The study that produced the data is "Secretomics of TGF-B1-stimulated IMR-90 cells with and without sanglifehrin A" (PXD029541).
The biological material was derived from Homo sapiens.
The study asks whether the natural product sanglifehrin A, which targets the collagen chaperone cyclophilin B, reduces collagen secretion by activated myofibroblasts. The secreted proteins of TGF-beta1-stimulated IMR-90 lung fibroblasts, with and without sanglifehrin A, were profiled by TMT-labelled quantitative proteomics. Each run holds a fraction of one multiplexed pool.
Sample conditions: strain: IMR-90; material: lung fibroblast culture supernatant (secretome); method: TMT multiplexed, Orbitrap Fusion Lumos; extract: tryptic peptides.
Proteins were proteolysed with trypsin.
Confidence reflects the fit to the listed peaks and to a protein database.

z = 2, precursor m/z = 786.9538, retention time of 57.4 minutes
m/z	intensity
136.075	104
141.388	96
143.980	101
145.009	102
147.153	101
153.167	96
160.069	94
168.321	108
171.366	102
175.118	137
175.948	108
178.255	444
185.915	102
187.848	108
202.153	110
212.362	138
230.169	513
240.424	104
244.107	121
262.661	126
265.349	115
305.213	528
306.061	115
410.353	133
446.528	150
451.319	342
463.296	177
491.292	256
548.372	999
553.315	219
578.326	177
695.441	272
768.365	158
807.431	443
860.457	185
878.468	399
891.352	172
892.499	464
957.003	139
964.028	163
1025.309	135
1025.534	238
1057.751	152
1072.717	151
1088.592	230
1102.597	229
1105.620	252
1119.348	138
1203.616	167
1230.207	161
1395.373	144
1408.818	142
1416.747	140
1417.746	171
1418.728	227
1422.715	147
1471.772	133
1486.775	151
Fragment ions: y2 = 548.372 | whole tag = 305.213 | b4 = 807.431 | b5 = 878.468 | y1 = 451.319 | y3 = 695.441 | b1 = 491.292 | b6 = 1025.534 | b5-H2O = 860.457 | a1 = 463.296 | b2 = 578.326
Ranking: {"(tmtpro)-WSQTAFPK(tmtpro)": "near certain"}
Mods: a TMTpro tag on the N-terminus and a TMTpro tag on K8 | Molecular formula: C62[13C]14H115N13[15N]4O18 | Error: -1.7 ppm | Explained intensity: 35% | Backbone bonds with an ion: 6 of 7 | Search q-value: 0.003 | Protein's organism: Homo sapiens | Observed mass: 1571.893 Da | Residues the ladder does not order: Q3-T4